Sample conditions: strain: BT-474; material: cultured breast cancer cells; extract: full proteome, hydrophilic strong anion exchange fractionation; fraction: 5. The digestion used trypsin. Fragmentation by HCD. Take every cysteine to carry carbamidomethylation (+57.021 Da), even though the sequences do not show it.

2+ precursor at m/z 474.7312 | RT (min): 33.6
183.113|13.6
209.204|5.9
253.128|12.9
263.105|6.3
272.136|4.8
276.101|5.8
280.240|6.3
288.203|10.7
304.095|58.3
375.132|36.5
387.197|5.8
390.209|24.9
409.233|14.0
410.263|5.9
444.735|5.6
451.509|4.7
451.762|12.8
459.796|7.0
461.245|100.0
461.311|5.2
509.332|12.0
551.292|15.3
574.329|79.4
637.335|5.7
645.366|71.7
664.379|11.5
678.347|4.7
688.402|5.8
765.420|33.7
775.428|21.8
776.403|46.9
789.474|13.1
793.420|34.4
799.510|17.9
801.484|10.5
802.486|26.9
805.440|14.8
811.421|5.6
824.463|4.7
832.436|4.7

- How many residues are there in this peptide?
  A total of 8 residues.

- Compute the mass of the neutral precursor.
  (m/z − 1.00728) × 2 = 947.448 Da.

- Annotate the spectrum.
    272.136 y2-NH3+
  276.101 a2+
  304.095 b2+
  375.132 b3+
  390.209 y3+
  461.245 y4+
  574.329 y5+
  645.366 y6+
  776.403 y7+

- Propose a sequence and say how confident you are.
  [+43.0058]-EMALATNR
Probability: 99%
Alternatives: none in contention

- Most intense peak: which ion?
  Ion: y4+. m/z: 461.245. Corresponds to the last 4 residues (ATNR), charge 1+.

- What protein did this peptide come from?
  Vacuolar protein sorting-associated protein 37C (VPS37C, A5D8V6), residues 40 to 47.

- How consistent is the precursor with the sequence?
  The calculated m/z comes out at 474.7320, for an error of -1.7 ppm.

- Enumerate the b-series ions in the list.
  b2 and b3.